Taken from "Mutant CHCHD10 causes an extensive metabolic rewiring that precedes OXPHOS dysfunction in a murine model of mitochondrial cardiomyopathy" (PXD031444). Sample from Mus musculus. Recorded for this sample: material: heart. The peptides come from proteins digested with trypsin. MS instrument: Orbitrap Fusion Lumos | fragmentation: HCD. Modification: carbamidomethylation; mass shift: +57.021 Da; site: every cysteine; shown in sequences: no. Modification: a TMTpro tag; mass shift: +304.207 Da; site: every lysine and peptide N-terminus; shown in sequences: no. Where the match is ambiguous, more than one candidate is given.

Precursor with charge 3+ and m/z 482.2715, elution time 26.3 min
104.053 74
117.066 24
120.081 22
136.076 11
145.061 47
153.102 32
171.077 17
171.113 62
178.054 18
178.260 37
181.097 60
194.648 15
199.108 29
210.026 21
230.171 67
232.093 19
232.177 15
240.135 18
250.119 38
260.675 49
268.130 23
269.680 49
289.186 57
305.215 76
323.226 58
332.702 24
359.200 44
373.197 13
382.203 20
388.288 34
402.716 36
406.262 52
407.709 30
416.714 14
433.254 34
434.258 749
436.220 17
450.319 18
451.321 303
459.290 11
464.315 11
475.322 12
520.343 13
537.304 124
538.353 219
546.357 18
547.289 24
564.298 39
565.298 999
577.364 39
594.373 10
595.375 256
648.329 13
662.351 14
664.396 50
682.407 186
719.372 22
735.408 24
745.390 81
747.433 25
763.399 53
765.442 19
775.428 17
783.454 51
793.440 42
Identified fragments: 451.321 (y(1) +K) | 538.353 (y(2) +S) | 269.680 (y(2)^2) | 595.375 (y(3) +G) | 682.407 (y(4) +S) | 783.454 (y(5) +T) | 434.258 (b(1) +E) | 565.298 (b(2) +M) | 662.351 (b(3) +P) | 763.399 (b(4) +T) | 520.343 (y(2)-H2O) | 260.675 (y(2)-H2O^2) | 577.364 (y(3)-H2O) | 289.186 (y(3)-H2O^2) | 664.396 (y(4)-H2O) | 332.702 (y(4)-H2O^2) | 765.442 (y(5)-H2O) | 547.289 (b(2)-H2O) | 745.390 (b(4)-H2O) | 406.262 (a(1)) | 537.304 (a(2)) | 735.408 (a(4)) | 117.066 (internal-SG-CO) | 145.061 (internal-SG) | 171.113 (internal-PT-CO) | 181.097 (internal-PT-H2O) | 199.108 (internal-PT) | 232.093 (internal-SGS) | 104.053 (M immonium) | 305.215 (whole tag)
Suggested sequence: EMPTSGSK (0.99)
Mods: only the fixed ones; Error: +2.6 ppm; Matched intensity: 81%; Backbone bonds with an ion: 7 of 7; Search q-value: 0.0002; Measured neutral mass: 1443.793 Da; Order not shown by the fragments: none